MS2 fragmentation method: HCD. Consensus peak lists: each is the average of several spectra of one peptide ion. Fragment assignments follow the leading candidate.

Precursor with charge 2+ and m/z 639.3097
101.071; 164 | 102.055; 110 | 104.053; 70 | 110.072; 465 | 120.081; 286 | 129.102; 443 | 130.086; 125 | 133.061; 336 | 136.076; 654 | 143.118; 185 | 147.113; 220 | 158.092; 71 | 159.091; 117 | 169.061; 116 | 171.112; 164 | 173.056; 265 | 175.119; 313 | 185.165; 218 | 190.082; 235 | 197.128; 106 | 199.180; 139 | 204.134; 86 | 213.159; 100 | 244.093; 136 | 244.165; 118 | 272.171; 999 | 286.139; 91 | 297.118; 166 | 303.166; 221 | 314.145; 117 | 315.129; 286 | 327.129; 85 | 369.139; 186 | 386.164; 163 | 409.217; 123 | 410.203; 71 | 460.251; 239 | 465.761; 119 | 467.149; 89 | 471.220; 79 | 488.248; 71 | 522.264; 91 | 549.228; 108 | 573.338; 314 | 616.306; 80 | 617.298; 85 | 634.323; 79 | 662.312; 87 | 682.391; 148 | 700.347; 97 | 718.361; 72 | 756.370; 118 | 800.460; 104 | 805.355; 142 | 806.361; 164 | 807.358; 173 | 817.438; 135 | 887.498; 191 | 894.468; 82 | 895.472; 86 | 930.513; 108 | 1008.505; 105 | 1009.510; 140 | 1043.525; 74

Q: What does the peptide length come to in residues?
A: 12 residues.

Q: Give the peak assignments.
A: 101.071 = imm Q, 102.055 = imm E, 133.061 = y1, 136.076 = imm Y, 158.092 = a2, 169.061 = b2-17, 173.056 = y2-17, 190.082 = y2, 286.139 = y3-17, 297.118 = b3-18, 303.166 = y3, 314.145 = int(QGQ), 315.129 = b3, 369.139 = b4-17, 386.164 = b4, 471.220 = y5-17, 488.248 = y5, 549.228 = b5, 616.306 = y6, 634.323 = a6, 662.312 = b6

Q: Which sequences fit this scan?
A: ANEAYLQGQLGN
Confidence: 99%

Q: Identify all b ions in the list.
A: b3, b4, b5 and b6.

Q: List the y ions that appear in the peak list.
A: y1, y2, y3, y5 and y6.

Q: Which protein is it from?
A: Fructose-bisphosphate aldolase class 2 (fbaA, P0AB71), residues 306 to 317.

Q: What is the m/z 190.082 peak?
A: Ion: y2. m/z: 190.082. Corresponds to the last 2 residues (GN), charge 1+.